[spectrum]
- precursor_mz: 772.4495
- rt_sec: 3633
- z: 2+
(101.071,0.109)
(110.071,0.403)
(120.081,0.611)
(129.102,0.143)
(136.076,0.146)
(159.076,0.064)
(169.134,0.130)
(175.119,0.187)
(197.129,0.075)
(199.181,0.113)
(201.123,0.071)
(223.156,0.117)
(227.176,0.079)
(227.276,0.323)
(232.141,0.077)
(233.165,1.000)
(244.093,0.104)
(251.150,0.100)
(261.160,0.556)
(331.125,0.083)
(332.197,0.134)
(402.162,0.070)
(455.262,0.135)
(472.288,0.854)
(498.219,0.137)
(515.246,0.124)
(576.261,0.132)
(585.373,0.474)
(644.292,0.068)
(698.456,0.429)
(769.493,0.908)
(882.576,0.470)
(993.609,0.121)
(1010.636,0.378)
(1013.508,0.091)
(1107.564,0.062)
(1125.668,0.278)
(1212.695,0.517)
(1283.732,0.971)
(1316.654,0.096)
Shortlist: {"FIASDQLALLPVTR": "99%"}
Modifications: none; Error: +4.8 ppm; Share of listed intensity explained: 82%; Bonds covered: 10 of 13
Annotated peaks:
mz,ion
233.17,a2
1283.73,y12
769.49,y7
472.29,y4
120.08,imm. F
261.16,b2
1212.70,y11
585.37,y5
882.58,y8
698.46,y6
1010.64,y9
1125.67,y10
175.12,y1
455.26,y4-NH3
332.20,b3
169.13,int PV-CO
993.61,y9-NH3
199.18,int LL-CO
101.07,imm. Q
244.09,int DQ
331.13,int SDQ
227.18,int LL
197.13,int PV
201.12,int VT
402.16,int ASDQ
159.08,int AS

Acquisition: Enzymatic digestion was performed using trypsin. Ion dissociation was performed by HCD.